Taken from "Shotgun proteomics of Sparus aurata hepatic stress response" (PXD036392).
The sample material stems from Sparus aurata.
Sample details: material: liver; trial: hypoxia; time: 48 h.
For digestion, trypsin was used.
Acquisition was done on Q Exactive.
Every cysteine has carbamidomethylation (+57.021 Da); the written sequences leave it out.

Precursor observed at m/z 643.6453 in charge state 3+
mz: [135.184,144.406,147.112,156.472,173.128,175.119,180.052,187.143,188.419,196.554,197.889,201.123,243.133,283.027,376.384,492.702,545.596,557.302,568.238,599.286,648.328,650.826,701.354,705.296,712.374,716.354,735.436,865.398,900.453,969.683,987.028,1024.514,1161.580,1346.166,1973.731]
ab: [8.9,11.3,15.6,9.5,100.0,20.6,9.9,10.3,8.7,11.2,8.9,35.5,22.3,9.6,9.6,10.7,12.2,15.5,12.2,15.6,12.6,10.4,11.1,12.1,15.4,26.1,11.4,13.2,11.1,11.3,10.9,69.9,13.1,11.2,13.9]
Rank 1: SLLDSDHHPSQIAESHR (90%)
PTMs: none | Formula: C80H125N27O29 | Error: +0.2 ppm | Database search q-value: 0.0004 | Protein match: Histidine ammonia-lyase (HAL, A0A671U271) | Neutral mass: 1927.914 Da | Residues whose order the peaks leave open: S1-L2, L3-H7, P9-Q11, E14-H16
What each peak is: a2 = 173.128, y1 = 175.119, b2 = 201.123, y5 = 599.286, b13++ = 701.354, y6 = 712.374, y9 = 1024.514, y10 = 1161.580